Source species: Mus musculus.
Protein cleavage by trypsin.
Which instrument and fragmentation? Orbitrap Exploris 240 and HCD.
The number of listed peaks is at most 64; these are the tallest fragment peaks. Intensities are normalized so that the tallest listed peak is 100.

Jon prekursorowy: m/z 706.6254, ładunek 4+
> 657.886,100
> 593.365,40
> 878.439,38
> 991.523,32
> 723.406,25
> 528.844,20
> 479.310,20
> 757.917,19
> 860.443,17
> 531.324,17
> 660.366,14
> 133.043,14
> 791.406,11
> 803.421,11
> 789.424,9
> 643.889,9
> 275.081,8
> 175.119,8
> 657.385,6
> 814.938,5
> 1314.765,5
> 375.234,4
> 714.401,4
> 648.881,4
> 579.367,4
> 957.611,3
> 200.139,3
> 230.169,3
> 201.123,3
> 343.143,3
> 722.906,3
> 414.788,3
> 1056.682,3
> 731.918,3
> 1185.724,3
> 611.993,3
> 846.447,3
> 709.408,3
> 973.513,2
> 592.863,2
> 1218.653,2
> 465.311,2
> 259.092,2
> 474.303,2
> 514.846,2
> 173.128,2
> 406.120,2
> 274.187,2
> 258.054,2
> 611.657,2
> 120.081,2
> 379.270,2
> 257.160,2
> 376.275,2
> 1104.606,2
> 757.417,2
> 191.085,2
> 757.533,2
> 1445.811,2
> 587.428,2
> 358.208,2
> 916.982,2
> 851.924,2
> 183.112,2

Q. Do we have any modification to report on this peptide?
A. Yes, it bears a TMT 6/10/11-plex tag on the N-terminus, a TMT 6/10/11-plex tag on K1 and carbamidomethylation on C10.

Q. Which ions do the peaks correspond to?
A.
ion	m/z
imm. C(cam)	133.043
internal LS-CO	173.128
y1+	175.119
internal LS-H2O	183.112
internal LS	201.123
tag ion	230.169
y2-NH3+	257.160
internal EE	259.092
y2+	274.187
internal C(cam)N	275.081
y3-NH3+	358.208
y3+	375.234
b3++	379.270
internal MC(cam)N	406.120
b4++	414.788
y4+	474.303
b5++	479.310
b6++	528.844
y5+	531.324
b1+	587.428
b7++	593.365
b8-H2O++	648.881
b8++	657.886
y6+	660.366
b9-H2O++	714.401
b9++	723.406
b3+	757.533
y7+	791.406
b10++	803.421
b11-NH3++	851.924
b11++	860.443
y8+	878.439
b12++	916.982
b5+	957.611
y9+	991.523
b6+	1056.682
y10+	1104.606
b7+	1185.724
y11+	1218.653
b8+	1314.765
b9+	1445.811

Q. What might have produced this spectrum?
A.
- (tmt)-K(tmt)AVAEVEEMC(cam)NILSMEGVTVR [0.99]

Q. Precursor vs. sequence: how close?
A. Theoretical m/z = 706.6259, thus error = -0.7 ppm.

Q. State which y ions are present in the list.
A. y1, y2, y3, y4, y5, y6, y7, y8, y9, y10 and y11.